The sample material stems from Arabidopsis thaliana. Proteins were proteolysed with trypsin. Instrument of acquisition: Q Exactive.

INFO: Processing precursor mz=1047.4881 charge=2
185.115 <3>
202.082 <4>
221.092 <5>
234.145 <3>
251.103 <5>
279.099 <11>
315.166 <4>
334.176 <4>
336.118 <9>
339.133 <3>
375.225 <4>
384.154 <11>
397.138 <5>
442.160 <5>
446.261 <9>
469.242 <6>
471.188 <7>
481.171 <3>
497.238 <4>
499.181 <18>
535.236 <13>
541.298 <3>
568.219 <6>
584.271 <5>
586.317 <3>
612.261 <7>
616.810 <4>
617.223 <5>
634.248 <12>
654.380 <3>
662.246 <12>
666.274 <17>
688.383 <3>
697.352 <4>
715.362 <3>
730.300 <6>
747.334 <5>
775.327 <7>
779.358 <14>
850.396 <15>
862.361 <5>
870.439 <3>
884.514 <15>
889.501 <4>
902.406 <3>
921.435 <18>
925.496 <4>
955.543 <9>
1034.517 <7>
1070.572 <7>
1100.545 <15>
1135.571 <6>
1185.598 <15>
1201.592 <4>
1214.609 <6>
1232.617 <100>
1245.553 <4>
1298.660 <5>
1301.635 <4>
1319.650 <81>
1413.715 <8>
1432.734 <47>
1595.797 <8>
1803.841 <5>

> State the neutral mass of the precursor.
Neutral mass = 2 × (m/z − 1.00728) = 2092.962 Da.

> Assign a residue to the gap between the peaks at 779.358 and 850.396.
The observed gap, 71.038, agrees with the residue mass of alanine (A), 71.037.

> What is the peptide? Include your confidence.
YDYGYLSPTLAALMGDESK 99%

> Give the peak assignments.
| m/z | ion |
|---|---|
| 1232.617 | y12 |
| 1319.650 | y13 |
| 1432.734 | y14 |
| 499.181 | b4 |
| 921.435 | y9 |
| 666.274 | y6 |
| 850.396 | y8 |
| 779.358 | y7 |
| 535.236 | y5 |
| 634.248 | a5 |
| 662.246 | b5 |
| 279.099 | b2 |
| 384.154 | internal YGY |
| 336.118 | internal DYG |
| 1595.797 | y15 |
| 775.327 | b6 |
| 1034.517 | y10 |
| 471.188 | a4 |
| 1214.609 | y12-H2O |
| 1135.571 | y11 |
| 221.092 | internal YG |
| 251.103 | a2 |
| 747.334 | a6 |
| 442.160 | b3 |
| 862.361 | b7 |
| 1301.635 | y13-H2O |
| 334.176 | internal GYL |
| 497.238 | internal YGYL |
| 616.810 | y12 2+ |
| 234.145 | y2 |
| 481.171 | b4-H2O |

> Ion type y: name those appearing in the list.
y2, y5, y6, y7, y8, y9, y10, y11, y12, y13, y14 and y15.

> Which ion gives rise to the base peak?
m/z 1232.617 = y12; the last 12 residues (PTLAALMGDESK), charge 1+.

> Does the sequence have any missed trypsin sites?
None.

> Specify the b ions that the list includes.
b2, b3, b4, b5, b6 and b7.